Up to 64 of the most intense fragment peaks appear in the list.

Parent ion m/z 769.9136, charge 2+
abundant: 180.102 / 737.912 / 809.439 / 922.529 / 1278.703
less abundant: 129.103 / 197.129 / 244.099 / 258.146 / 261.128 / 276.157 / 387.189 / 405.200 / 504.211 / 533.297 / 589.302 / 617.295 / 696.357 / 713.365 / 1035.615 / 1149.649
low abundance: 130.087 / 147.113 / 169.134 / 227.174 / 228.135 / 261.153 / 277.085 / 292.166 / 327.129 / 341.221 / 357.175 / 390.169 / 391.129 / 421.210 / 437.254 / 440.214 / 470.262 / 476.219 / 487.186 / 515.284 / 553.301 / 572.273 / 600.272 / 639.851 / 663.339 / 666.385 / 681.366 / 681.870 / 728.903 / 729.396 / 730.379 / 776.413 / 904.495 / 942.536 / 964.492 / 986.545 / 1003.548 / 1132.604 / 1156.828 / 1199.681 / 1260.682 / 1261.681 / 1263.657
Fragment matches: 129.103 is y1-H2O, 130.087 is y1-NH3, 147.113 is y1, 197.129 is b2-CH4SO, 227.174 is int(IL), 228.135 is int(NI), 258.146 is y2-H2O, 261.128 is b2, 276.157 is y2, 277.085 is int(M[Oxidation]E), 292.166 is int(YK), 341.221 is int(NIL), 357.175 is int(ENI), 387.189 is y3-H2O, 390.169 is b3, 391.129 is int(M[Oxidation]EN), 405.200 is y3, 421.210 is int(YKE), 440.214 is b4-CH4SO, 470.262 is int(ENIL), 476.219 is a4, 487.186 is b4-NH3, 504.211 is b4, 515.284 is y4-H2O, 533.297 is y4, 553.301 is b5-CH4SO, 589.302 is a5, 600.272 is b5-NH3, 617.295 is b5, 639.851 is y10²⁺, 666.385 is b6-CH4SO, 681.366 is y11-CH4SO²⁺, 696.357 is y5, 713.365 is y11²⁺, 730.379 is b6, 737.912 is p-CH4SO²⁺, 809.439 is y6, 922.529 is y7, 942.536 is b8-CH4SO, 1035.615 is y8, 1149.649 is y9, 1260.682 is y10-H2O, 1261.681 is y10-NH3, 1263.657 is b10, 1278.703 is y10
Peptide candidates: {"LM[Oxidation]ENILLYKEEK": 0.99}
Modified residues: oxidation on M2
Mass error: +4.2 ppm
Bond coverage: 11 of 11
Protein match: Interleukin-1 receptor-associated kinase-like 2 (IRAK2, O43187)
Location: 605-616
Taxon: Homo sapiens

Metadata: Species: Homo sapiens. The enzyme used for digestion was trypsin. These are HCD spectra.